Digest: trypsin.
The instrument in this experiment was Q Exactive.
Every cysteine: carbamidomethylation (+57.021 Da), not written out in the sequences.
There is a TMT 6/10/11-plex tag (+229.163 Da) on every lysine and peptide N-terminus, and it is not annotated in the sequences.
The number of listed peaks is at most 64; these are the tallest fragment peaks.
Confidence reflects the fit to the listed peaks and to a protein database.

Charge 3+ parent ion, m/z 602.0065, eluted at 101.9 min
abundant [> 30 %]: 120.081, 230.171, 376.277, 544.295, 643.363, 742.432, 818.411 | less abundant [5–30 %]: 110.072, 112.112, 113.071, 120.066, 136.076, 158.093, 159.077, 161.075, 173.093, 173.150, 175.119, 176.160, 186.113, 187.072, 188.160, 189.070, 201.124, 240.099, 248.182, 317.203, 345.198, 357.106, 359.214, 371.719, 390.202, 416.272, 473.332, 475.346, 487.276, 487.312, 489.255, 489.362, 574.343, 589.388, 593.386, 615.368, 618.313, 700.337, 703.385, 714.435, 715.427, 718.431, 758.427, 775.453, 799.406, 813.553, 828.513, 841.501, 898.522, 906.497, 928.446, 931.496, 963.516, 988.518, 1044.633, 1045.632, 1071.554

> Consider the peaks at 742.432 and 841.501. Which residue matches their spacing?
Observed difference: 99.069. Matching residue: valine (V). Residue mass: 99.068.

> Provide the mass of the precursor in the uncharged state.
It comes to 1802.998 Da, via (m/z − 1.00728) × 3.

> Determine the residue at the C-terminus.
K, lysine.

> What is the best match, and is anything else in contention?
EGAGVVVGMGENVK (prob. 99%)

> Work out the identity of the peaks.
376.277 is y1, 475.346 is y2, 589.388 is y3, 718.431 is y4, 775.453 is y5, 906.497 is y6, 963.516 is y7, 359.214 is b1, 487.276 is b3, 544.295 is b4, 643.363 is b5, 742.432 is b6, 841.501 is b7, 898.522 is b8, 758.427 is y5-NH3, 615.368 is a5, 714.435 is a6, 159.077 is GE-CO internal, 161.075 is GM-CO internal, 187.072 is GE internal, 189.070 is GM internal, 230.171 is cleaved tag

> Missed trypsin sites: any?
Missed sites: 0.

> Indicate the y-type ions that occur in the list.
y1, y2, y3, y4, y5, y6 and y7.